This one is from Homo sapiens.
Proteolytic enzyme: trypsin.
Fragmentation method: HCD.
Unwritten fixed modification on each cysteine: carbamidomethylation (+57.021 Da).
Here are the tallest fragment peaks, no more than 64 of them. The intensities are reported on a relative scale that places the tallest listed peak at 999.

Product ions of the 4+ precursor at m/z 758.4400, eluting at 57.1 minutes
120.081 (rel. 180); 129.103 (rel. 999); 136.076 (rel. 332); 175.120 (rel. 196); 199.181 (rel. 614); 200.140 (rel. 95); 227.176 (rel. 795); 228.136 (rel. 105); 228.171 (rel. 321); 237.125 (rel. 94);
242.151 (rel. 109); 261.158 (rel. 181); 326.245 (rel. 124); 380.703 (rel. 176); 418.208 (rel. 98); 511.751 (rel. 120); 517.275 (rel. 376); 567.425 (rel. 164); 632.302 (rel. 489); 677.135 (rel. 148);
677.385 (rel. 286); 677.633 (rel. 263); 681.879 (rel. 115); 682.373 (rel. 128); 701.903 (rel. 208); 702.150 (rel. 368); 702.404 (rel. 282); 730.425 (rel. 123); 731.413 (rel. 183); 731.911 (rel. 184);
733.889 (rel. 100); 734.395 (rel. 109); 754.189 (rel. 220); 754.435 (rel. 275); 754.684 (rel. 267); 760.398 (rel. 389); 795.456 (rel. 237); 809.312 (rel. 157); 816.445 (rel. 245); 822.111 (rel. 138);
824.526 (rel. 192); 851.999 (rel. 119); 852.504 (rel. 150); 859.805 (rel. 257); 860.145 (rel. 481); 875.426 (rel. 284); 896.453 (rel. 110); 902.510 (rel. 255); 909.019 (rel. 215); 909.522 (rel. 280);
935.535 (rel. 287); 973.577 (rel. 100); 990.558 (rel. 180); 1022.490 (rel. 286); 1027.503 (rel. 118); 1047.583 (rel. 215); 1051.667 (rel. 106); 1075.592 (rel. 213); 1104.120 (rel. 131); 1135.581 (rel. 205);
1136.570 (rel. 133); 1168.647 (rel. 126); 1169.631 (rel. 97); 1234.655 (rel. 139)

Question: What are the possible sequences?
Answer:
1) LLVKLQELNYNLKVKVLFDKDVNER, probability 99%

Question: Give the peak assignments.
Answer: 175.120: y1 | 418.208: y3 | 517.275: y4 | 632.302: y5 | 760.398: y6 | 380.703: y6++ | 875.426: y7 | 1022.490: y8 | 511.751: y8++ | 1135.581: y9 | 1234.655: y10 | 681.879: y11++ | 731.413: y12++ | 795.456: y13++ | 851.999: y14++ | 909.019: y15++ | 990.558: y16++ | 1047.583: y17++ | 1104.120: y18++ | 1168.647: y19++ | 822.111: y20+++ | 859.805: y21+++ | 902.510: y22+++ | 677.135: y22++++ | 935.535: y23+++ | 701.903: y23++++ | 227.176: b2 | 326.245: b3 | 567.425: b5 | 824.526: b7 | 1051.667: b9 | 199.181: a2 | 754.189: p-NH3++++ | 200.140: internal-LN-CO | 228.136: internal-LN | 228.171: internal-VK | 242.151: internal-LQ | 120.081: imm(F) | 136.076: imm(Y) | 677.385: y22++++ iso1 | 677.633: y22++++ iso2 | 702.150: y23++++ iso1 | 702.404: y23++++ iso2 | 731.911: y12++ iso1 | 754.435: p-NH3++++ iso1 | 754.684: p-NH3++++ iso2 | 852.504: y14++ iso1 | 860.145: y21+++ iso1 | 909.522: y15++ iso1